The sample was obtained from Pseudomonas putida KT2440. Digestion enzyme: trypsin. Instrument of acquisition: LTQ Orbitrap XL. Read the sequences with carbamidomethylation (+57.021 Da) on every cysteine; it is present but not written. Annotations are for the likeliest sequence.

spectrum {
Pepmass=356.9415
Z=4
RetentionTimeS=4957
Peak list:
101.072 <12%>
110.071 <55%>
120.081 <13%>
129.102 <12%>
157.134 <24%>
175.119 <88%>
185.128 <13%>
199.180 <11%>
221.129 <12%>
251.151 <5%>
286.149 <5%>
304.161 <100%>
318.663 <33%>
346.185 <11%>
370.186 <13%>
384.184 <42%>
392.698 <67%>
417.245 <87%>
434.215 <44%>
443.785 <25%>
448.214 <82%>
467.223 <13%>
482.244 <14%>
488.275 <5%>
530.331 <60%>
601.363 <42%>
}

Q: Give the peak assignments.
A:
m/z 175.119: y1
m/z 304.161: y2
m/z 417.245: y3
m/z 530.331: y4
m/z 251.151: b2
m/z 318.663: b5 2+
m/z 384.184: b6 2+
m/z 448.214: b7 2+
m/z 286.149: y2-H2O
m/z 101.072: immonium Q
m/z 110.071: immonium H

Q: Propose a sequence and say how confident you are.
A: HLDRNMQLLER
P(correct): 0.99

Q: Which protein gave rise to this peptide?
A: Ribosomal RNA large subunit methyltransferase I (rlmI, Q88CQ3), residues 358 to 368.

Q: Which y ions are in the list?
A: y1, y2, y3 and y4.

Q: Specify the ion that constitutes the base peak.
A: That peak, m/z 304.161, is y2: the last 2 residues (ER), charge 1+.